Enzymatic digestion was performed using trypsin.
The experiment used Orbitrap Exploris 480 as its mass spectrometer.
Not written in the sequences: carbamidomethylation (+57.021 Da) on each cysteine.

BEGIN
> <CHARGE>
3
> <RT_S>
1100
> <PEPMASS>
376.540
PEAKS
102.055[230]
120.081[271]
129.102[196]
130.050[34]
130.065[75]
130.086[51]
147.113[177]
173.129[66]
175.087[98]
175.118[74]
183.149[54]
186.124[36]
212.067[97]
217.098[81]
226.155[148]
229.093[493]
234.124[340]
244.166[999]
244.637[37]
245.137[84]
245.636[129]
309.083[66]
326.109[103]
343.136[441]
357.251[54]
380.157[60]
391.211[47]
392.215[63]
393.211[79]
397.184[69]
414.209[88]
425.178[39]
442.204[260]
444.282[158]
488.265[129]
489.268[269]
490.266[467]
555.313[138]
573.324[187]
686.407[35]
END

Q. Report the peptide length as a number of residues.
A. Residues: 10.

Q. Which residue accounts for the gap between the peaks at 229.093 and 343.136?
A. The spacing of 114.043 matches asparagine (N), whose residue mass is 114.043.

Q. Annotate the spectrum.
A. 147.113 -> y1, 244.166 -> y2, 357.251 -> y3, 444.282 -> y4, 573.324 -> y5, 686.407 -> y6, 229.093 -> b2, 343.136 -> b3, 442.204 -> b4, 129.102 -> y1-18, 130.086 -> y1-17, 226.155 -> y2-18, 555.313 -> y5-18, 212.067 -> b2-17, 326.109 -> b3-17, 425.178 -> b4-17, 414.209 -> a4, 102.055 -> E immonium

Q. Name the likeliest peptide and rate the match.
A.
1) NNNVLESLPK 99%